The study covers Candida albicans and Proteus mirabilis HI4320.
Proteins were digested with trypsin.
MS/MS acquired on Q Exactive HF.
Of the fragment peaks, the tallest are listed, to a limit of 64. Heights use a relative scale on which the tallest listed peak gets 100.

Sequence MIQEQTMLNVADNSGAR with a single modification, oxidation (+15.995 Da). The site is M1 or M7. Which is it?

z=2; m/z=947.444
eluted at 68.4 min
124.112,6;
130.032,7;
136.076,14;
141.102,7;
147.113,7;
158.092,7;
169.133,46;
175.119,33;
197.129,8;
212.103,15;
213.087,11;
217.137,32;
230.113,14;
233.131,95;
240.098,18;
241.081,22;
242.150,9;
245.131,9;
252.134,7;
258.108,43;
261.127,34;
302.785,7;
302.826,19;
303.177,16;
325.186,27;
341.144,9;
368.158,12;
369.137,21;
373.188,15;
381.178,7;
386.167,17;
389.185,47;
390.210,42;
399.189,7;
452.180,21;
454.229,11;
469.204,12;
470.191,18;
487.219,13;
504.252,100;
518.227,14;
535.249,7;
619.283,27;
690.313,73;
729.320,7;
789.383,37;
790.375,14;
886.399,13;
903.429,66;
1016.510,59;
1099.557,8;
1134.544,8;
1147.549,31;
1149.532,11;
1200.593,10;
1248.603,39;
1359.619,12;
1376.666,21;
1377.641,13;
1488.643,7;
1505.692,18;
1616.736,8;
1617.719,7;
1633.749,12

Supporting ion data: b2 at 261.127, b3 at 389.185 and y12 at 1248.603. Fit: M1, not M7. Position of the modification: M1. Written out: M[Oxidation]IQEQTMLNVADNSGAR.

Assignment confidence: confident, 99%
What each peak is: 504.252 (y5), 233.131 (a2), 690.313 (y7), 903.429 (y9), 1016.510 (y10), 389.185 (b3), 258.108 (QE internal), 390.210 (y4), 1248.603 (y12), 789.383 (y8), 261.127 (b2), 175.119 (y1), 217.137 (ML-CO internal), 1147.549 (y11), 325.186 (b3-CH4SO), 619.283 (y6), 1376.666 (y13), 1505.692 (y14), 240.098 (QE-H2O internal), 386.167 (QEQ internal), 303.177 (y3), 373.188 (y4-NH3), 212.103 (QT-H2O internal), 230.113 (QT internal), 518.227 (b4), 886.399 (y9-NH3), 368.158 (QEQ-H2O internal), 1359.619 (y13-NH3), 1633.749 (y15), 454.229 (b4-CH4SO), 245.131 (ML internal), 242.150 (IQ internal), 1616.736 (y15-NH3), 197.129 (b2-CH4SO), 729.320 (b6-H2O), 158.092 (y1-NH3)